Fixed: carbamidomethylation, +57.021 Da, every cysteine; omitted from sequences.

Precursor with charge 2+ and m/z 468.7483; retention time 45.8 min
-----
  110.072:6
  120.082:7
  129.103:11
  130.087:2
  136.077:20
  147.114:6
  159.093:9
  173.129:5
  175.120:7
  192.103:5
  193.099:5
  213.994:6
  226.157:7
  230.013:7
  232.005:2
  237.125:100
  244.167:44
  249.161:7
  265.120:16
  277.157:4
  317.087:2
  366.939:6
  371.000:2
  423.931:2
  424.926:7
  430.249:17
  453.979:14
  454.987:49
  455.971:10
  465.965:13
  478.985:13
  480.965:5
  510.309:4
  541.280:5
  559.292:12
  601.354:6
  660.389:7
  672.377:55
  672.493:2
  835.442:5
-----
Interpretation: TYLEWPK, 0.99
Mods: none; Monoisotopic mass: 935.4753 Da; Mass error: +7.2 ppm; Explained intensity: 63%; Backbone bonds with an ion: 6 of 6; Source protein: Toll-like receptor 1 (TLR1, Q15399); Residues: 754-760; Protein's organism: Homo sapiens; Neutral mass: 935.482 Da; Stretches of unproven order: none
Peak identities: 129.103 [y1-H2O], 130.087 [y1-NH3], 136.077 [immonium Y], 147.114 [y1], 159.093 [immonium W], 226.157 [y2-H2O], 237.125 [a2], 244.167 [y2], 249.161 [YL-CO internal], 265.120 [b2], 277.157 [YL internal], 430.249 [y3], 541.280 [y4-H2O], 559.292 [y4], 672.377 [y5], 835.442 [y6]

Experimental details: Biological source: Homo sapiens. Proteolysis: trypsin. Fragmentation mode: HCD.